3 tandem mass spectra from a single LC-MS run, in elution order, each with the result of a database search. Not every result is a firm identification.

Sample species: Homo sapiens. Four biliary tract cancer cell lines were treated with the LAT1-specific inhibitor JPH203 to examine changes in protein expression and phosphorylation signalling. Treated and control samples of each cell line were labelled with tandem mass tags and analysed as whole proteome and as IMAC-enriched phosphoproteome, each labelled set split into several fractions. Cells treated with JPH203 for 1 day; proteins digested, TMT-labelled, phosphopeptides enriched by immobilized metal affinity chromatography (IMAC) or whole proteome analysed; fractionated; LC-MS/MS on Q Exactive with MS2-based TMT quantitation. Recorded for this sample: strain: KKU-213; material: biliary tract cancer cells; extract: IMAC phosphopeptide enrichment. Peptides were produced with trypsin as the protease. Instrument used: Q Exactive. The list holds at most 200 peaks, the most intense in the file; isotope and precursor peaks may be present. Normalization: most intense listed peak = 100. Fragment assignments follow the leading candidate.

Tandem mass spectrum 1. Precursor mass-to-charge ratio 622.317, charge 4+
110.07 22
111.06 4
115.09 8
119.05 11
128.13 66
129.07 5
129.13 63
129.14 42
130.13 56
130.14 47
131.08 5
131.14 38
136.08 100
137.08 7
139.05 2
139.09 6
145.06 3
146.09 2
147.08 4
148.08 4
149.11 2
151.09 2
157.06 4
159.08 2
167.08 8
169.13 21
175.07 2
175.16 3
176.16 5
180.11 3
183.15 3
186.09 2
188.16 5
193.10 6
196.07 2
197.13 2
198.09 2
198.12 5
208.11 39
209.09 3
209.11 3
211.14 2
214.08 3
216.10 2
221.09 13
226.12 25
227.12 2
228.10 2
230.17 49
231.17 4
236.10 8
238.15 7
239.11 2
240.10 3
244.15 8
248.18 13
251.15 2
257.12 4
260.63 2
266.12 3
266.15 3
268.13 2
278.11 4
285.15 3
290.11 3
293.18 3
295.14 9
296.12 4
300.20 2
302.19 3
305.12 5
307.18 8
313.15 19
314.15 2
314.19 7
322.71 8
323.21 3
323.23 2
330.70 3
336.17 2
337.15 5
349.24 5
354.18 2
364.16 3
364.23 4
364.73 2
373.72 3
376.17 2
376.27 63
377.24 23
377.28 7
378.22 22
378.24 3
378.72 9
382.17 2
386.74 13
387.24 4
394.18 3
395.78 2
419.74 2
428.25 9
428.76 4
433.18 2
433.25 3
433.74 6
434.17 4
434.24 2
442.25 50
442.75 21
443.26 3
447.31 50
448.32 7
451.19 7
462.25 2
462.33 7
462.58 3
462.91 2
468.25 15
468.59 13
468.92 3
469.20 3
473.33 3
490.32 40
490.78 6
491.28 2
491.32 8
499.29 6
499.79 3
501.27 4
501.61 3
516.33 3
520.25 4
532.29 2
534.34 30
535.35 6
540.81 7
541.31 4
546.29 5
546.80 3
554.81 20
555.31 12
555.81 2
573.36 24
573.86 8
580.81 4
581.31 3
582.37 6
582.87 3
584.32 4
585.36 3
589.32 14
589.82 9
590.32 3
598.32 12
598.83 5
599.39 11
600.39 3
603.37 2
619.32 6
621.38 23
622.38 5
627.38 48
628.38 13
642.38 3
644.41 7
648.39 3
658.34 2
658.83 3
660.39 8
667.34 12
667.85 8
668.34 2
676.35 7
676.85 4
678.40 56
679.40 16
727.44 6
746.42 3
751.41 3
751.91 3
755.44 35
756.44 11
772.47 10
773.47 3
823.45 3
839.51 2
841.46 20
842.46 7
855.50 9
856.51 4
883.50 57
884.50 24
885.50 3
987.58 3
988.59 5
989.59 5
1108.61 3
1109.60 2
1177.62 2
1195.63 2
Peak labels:
376.27,y1
447.31,y2
534.34,y3
678.40,y5
841.46,y6
377.24,b1
490.32,b2
627.38,b3
314.19,b3²⁺
755.44,b4
378.22,b4²⁺
883.50,b5
442.25,b5²⁺
490.78,b6²⁺
1108.61,b7
554.81,b7²⁺
1195.63,b8
598.32,b8²⁺
516.33,y3-H2O
603.37,y4-H2O
302.19,y4-H2O²⁺
660.39,y5-H2O
330.70,y5-H2O²⁺
823.45,y6-H2O
433.25,b5-H2O²⁺
433.74,b5-NH3²⁺
546.29,b7-NH3²⁺
1177.62,b8-H2O
589.32,b8-H2O²⁺
676.35,b10-H3PO4²⁺
349.24,a1
462.33,a2
599.39,a3
727.44,a4
855.50,a5
131.08,internal SA-CO
145.06,internal GS
147.08,internal SS-CO
157.06,internal SS-H2O
159.08,internal SA
169.13,internal PV-CO
175.07,internal SS
193.10,internal YG-CO
197.13,internal PV
198.09,internal QS-H2O
198.12,internal QP-CO
216.10,internal QS
221.09,internal YG
226.12,internal QP
251.15,internal IH
257.12,internal QQ
266.12,internal HQ
295.14,internal PQS-H2O
313.15,internal PQS
354.18,internal QQP
394.18,internal HQQ
110.07,immonium H
136.08,immonium Y
230.17,cleaved tag
128.13,tag reporter
129.13,tag reporter
129.14,tag reporter
130.13,tag reporter
130.14,tag reporter
131.14,tag reporter
137.08,immonium Y M+1
227.12,internal QP M+1
231.17,cleaved tag M+1
314.15,internal PQS M+1
377.28,y1 M+1
378.24,b1 M+1
378.72,b4²⁺ M+1
434.24,b5-NH3²⁺ M+1
442.75,b5²⁺ M+1
443.26,b5²⁺ M+2
448.32,y2 M+1
491.28,b6²⁺ M+1
491.32,b2 M+1
535.35,y3 M+1
546.80,b7-NH3²⁺ M+1
555.31,b7²⁺ M+1
555.81,b7²⁺ M+2
589.82,b8-H2O²⁺ M+1
590.32,b8-H2O²⁺ M+2
598.83,b8²⁺ M+1
600.39,a3 M+1
628.38,b3 M+1
676.85,b10-H3PO4²⁺ M+1
679.40,y5 M+1
756.44,b4 M+1
842.46,y6 M+1
856.51,a5 M+1
884.50,b5 M+1
885.50,b5 M+2
1109.60,b7 M+1
Best candidate: [TMT6plex]-FIHQQPQSSS[Phospho]PVYGSSAK[TMT6plex]
Probability correct: 0.50
Other possibilities: [TMT6plex]-FIHQQPQS[Phospho]SSPVYGSSAK[TMT6plex] (0.25); [TMT6plex]-FIHQQPQSS[Phospho]SPVYGSSAK[TMT6plex] (0.20)
Positional isomers that this scan does not fully resolve.
Species: Homo sapiens

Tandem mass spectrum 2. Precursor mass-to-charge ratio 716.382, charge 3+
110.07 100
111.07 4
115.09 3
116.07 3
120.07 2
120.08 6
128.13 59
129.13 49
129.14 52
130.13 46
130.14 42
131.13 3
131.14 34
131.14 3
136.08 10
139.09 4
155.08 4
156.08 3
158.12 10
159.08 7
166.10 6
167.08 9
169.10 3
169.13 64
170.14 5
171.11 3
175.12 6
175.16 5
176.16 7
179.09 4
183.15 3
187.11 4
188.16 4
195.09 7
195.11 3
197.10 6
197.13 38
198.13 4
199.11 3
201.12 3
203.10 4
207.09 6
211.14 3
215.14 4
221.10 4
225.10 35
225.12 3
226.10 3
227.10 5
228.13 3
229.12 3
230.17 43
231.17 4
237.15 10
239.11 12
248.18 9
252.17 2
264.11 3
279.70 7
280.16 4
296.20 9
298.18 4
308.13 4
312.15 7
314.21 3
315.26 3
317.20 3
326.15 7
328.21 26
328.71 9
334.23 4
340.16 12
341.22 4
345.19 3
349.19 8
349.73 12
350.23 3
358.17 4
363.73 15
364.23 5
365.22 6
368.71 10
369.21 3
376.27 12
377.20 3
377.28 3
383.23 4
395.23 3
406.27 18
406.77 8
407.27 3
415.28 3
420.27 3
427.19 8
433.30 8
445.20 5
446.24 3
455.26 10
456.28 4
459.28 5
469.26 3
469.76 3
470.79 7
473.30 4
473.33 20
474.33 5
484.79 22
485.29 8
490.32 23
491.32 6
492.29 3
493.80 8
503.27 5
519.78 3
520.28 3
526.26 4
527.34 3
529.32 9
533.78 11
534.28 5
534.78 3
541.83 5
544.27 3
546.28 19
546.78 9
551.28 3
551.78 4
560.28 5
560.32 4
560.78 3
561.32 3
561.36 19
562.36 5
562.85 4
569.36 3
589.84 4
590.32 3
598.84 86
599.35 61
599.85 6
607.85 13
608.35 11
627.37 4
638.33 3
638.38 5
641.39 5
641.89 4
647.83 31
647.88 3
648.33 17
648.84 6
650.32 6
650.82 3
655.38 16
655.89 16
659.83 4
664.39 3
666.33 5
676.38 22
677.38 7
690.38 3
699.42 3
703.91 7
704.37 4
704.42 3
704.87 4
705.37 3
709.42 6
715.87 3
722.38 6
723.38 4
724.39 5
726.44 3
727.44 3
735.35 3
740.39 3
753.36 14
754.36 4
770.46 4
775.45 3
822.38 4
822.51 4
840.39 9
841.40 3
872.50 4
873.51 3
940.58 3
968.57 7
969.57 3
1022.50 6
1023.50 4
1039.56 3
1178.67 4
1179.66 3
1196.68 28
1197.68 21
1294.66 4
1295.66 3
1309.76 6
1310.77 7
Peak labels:
120.07,y1
358.17,y3
445.20,y4
544.27,y5
740.39,y7
317.20,b1
473.30,b2
237.15,b2²⁺
377.20,b4²⁺
469.26,b6²⁺
533.78,b7²⁺
590.32,b8²⁺
1294.66,b9
647.83,b9²⁺
704.37,b10²⁺
203.10,y2-H2O
340.16,y3-H2O
427.19,y4-H2O
526.26,y5-H2O
722.38,y7-H2O
456.28,b2-NH3
569.36,b3-NH3
328.21,b4-H3PO4²⁺
726.44,b5-H3PO4
363.73,b5-H3PO4²⁺
420.27,b6-H3PO4²⁺
968.57,b7-H3PO4
484.79,b7-H3PO4²⁺
1196.68,b9-H3PO4
598.84,b9-H3PO4²⁺
1309.76,b10-H3PO4
655.38,b10-H3PO4²⁺
703.91,b11-H3PO4²⁺
296.20,internal PVV
308.13,internal SHT-H2O
326.15,internal SHT
383.23,internal PVVS
520.28,internal PVVSH
110.07,immonium H
230.17,cleaved tag
128.13,tag reporter
129.13,tag reporter
129.14,tag reporter
130.13,tag reporter
130.14,tag reporter
131.13,tag reporter
131.14,tag reporter
131.14,tag reporter
111.07,immonium H M+1
231.17,cleaved tag M+1
328.71,b4-H3PO4²⁺ M+1
364.23,b5-H3PO4²⁺ M+1
485.29,b7-H3PO4²⁺ M+1
534.28,b7²⁺ M+1
534.78,b7²⁺ M+2
599.35,b9-H3PO4²⁺ M+1
599.85,b9-H3PO4²⁺ M+2
648.33,b9²⁺ M+1
648.84,b9²⁺ M+2
655.89,b10-H3PO4²⁺ M+1
704.87,b10²⁺ M+1
705.37,b10²⁺ M+2
723.38,y7-H2O M+1
969.57,b7-H3PO4 M+1
1197.68,b9-H3PO4 M+1
1295.66,b9 M+1
1310.77,b10-H3PO4 M+1
Best candidate: [TMT6plex]-SRLS[Phospho]AIEIDIPVVSHTT
Probability correct: 0.99
Species: Homo sapiens

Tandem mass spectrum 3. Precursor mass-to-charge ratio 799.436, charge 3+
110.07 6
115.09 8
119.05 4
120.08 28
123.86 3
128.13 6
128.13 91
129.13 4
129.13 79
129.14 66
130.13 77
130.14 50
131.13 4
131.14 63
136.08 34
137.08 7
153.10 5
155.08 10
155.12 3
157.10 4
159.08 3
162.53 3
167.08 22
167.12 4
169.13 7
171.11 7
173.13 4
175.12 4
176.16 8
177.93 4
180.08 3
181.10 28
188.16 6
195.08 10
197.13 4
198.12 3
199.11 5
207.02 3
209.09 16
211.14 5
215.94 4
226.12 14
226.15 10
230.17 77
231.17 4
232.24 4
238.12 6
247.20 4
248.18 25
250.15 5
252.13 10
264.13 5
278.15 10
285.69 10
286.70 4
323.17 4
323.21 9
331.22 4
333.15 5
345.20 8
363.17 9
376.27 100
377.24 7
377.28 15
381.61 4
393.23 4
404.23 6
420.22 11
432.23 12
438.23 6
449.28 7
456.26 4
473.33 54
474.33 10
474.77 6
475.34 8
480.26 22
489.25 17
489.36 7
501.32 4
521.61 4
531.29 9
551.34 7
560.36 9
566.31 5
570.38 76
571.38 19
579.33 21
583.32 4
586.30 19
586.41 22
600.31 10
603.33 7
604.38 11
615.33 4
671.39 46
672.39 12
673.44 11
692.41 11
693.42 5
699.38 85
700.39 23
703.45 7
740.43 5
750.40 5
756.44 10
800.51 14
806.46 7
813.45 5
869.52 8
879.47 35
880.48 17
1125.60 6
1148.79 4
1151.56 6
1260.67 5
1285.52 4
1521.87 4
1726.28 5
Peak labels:
376.27,y1
473.33,y2
570.38,y3
285.69,y3²⁺
756.44,y5
869.52,y6
345.20,b1
432.23,b2
489.25,b3
586.30,b4
699.38,b5
879.47,b7-H3PO4
404.23,a2
671.39,a5
252.13,internal PPG
438.23,internal PPGVS
230.17,cleaved tag
128.13,tag reporter
128.13,tag reporter
129.13,tag reporter
129.13,tag reporter
129.14,tag reporter
130.13,tag reporter
130.14,tag reporter
131.13,tag reporter
131.14,tag reporter
231.17,cleaved tag M+1
377.28,y1 M+1
474.33,y2 M+1
571.38,y3 M+1
672.39,a5 M+1
700.39,b5 M+1
880.48,b7-H3PO4 M+1
Best candidate: [TMT6plex]-DSGPLPT[Phospho]PPGVSLLGEPPK[TMT6plex]
Probability correct: 0.90
Other possibilities: [TMT6plex]-DSGPLPTPPGVS[Phospho]LLGEPPK[TMT6plex] (0.05)
Positional isomers that this scan does not fully resolve.
Species: Homo sapiens